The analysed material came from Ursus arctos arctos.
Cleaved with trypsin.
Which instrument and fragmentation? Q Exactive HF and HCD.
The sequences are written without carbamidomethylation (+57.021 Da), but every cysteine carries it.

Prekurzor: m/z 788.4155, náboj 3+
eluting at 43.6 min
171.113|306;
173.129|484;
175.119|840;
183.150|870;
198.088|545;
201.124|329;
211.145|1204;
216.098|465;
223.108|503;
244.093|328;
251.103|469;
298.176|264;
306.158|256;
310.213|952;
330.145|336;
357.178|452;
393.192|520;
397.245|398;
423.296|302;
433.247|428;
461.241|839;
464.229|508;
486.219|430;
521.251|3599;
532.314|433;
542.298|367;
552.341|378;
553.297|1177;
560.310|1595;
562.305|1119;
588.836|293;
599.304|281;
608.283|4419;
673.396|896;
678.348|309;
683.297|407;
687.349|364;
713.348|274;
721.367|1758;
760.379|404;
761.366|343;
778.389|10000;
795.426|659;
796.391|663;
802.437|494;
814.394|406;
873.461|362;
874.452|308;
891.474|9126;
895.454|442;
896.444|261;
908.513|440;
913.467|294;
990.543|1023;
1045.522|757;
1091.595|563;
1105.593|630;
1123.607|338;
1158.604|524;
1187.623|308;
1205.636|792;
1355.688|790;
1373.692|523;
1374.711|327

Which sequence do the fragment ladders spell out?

The precursor at m/z 788.4155 with charge 3+ has a neutral mass of 2362.225 Da.

Stepping through the y ions from the C-terminus, beginning from water plus a proton (19.018):
y1 175.119: +156.101 = R
y2 306.158: +131.039 = M
y3 393.192: +87.034 = S
y4 464.229: +71.037 = A
y5 521.251: +57.022 = G
y6 608.283: +87.032 = S
y7 721.367: +113.084 = L/I
y8 778.389: +57.022 = G
y9 891.474: +113.085 = L/I
y10 990.543: +99.069 = V
y11 1091.595: +101.052 = T
y12 1205.636: +114.041 = N
The whole peptide (MH+) lies 1157.60 above the last y ion, matching a stretch that the mass alone does not identify

b series, read from the N-terminus, starting from a proton (1.007):
b2 251.103: +250.096 = a gap that may be S + Y (this step gives no order)
b4 461.241: +210.138 = a gap that may be L/I + P (this step gives no order)
b5 560.310: +99.069 = V
b6 673.396: +113.086 = L/I
b7 802.437: +129.041 = E
b9 1045.522: +243.085 = a gap that may be D + Q, or E + N, or G + W (this step gives no order)
b10 1158.604: +113.082 = L/I
b12 1373.692: +215.088 = a gap that may be N + T, or Q + S (this step gives no order)

Sequence with mass gaps: (250.096 Da)(210.138 Da)VLE(243.085 Da)LNTVLGLSGASMR. Read L as L or I.

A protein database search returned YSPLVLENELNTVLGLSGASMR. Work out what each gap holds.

YS accounts for the 250.096 gap (calc. 250.095).
PL accounts for the 210.138 gap (calc. 210.137).
NE accounts for the 243.085 gap (calc. 243.086).
The whole peptide comes to 2362.220 Da, against 2362.225 measured.

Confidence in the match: high
Ions assigned: 175.119: y(1) | 306.158: y(2) | 393.192: y(3) | 464.229: y(4) | 521.251: y(5) | 608.283: y(6) | 721.367: y(7) | 778.389: y(8) | 891.474: y(9) | 990.543: y(10) | 1091.595: y(11) | 1205.636: y(12) | 251.103: b(2) | 461.241: b(4) | 560.310: b(5) | 673.396: b(6) | 802.437: b(7) | 1045.522: b(9) | 1158.604: b(10) | 1373.692: b(12) | 760.379: y(8)-H2O | 761.366: y(8)-NH3 | 873.461: y(9)-H2O | 874.452: y(9)-NH3 | 1187.623: y(12)-H2O | 330.145: b(3)-H2O | 542.298: b(5)-H2O | 1355.688: b(12)-H2O | 223.108: a(2) | 433.247: a(4) | 532.314: a(5) | 171.113: internal-LG | 173.129: internal-TV-CO | 183.150: internal-PL-CO | 198.088: internal-NT-H2O | 201.124: internal-TV | 211.145: internal-PL | 216.098: internal-NT | 244.093: internal-EN | 298.176: internal-SPL | 310.213: internal-PLV | 357.178: internal-LEN | 397.245: internal-SPLV | 423.296: internal-PLVL | 486.219: internal-LENE | 552.341: internal-PLVLE